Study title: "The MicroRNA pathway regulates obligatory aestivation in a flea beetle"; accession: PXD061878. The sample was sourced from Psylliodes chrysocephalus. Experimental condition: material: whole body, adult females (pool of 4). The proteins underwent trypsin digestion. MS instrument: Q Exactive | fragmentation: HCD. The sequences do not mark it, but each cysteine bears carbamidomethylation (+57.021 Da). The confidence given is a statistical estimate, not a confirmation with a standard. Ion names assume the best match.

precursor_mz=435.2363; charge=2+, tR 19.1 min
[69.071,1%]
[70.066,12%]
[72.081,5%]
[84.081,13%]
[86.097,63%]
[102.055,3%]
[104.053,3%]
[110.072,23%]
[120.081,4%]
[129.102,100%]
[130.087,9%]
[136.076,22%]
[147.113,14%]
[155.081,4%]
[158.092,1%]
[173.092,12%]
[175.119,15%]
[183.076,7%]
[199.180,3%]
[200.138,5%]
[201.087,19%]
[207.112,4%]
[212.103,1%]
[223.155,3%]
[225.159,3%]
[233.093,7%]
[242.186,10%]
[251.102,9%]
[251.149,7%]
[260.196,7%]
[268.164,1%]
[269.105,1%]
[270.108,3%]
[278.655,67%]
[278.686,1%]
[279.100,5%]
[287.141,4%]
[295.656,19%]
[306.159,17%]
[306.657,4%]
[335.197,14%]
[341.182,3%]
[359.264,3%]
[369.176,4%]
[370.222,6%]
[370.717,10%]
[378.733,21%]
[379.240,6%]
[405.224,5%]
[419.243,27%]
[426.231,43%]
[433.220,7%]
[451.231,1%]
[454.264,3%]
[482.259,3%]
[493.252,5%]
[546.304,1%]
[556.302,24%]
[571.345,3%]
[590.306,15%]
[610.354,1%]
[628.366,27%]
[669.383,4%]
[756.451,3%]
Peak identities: {"y4^2": 278.66, "imm. L/I": 86.10, "precursor-18^2": 426.23, "y3": 419.24, "y4": 556.30, "imm. H": 110.07, "b2": 201.09, "y2": 306.16, "y1": 175.12, "y5^2": 335.20, "a2": 173.09, "y6^2": 370.72, "b2-18": 183.08, "b4-18": 433.22, "int(IH)": 251.15, "y5": 669.38, "int(IH-28)": 223.16, "a1": 102.06, "imm. M": 104.05, "b4": 451.23, "y1-17": 158.09, "b5-18": 546.30}
Rank 1: EAIHIMR, 99%
PTMs: none
Elemental formula: C37H64N12O10S
Mass error: -1.0 ppm
Matched intensity: 50%
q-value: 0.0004